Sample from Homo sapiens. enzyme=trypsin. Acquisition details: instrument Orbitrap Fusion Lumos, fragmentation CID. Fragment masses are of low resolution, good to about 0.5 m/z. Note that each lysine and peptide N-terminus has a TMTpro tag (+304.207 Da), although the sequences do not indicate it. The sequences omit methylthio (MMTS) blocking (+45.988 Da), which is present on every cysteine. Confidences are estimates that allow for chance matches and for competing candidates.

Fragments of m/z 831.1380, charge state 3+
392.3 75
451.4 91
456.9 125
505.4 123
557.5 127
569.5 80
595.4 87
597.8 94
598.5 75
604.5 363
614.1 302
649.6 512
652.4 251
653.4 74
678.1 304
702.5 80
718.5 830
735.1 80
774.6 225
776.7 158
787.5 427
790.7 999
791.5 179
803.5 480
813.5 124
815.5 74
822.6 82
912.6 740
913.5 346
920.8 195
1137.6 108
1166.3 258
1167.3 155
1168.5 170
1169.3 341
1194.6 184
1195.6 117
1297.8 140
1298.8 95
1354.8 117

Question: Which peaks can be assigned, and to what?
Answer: 451.4 y1; 595.4 y3; 652.4 y4; 815.5 y5; 912.6 y6; 456.9 y6++; 1137.6 y8; 569.5 y8++; 1194.6 y9; 597.8 y9++; 557.5 b4++; 614.1 b5++; 1297.8 b6; 649.6 b6++; 1354.8 b7; 678.1 b7++; 790.7 b9++; 920.8 b11++; 653.4 y4 isotope; 913.5 y6 isotope; 1195.6 y9 isotope; 1298.8 b6 isotope

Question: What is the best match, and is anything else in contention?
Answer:
1. KMNMLAGPQPYGGSK	99%

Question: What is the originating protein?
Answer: 182 kDa tankyrase-1-binding protein (TNKS1BP1, Q9C0C2), residues 80 to 94.

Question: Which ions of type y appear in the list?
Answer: y1, y3, y4, y5, y6, y8 and y9.

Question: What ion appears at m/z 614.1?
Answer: At m/z 614.1 the ion is b5++, which denotes the first 5 residues (KMNML), charge 2+.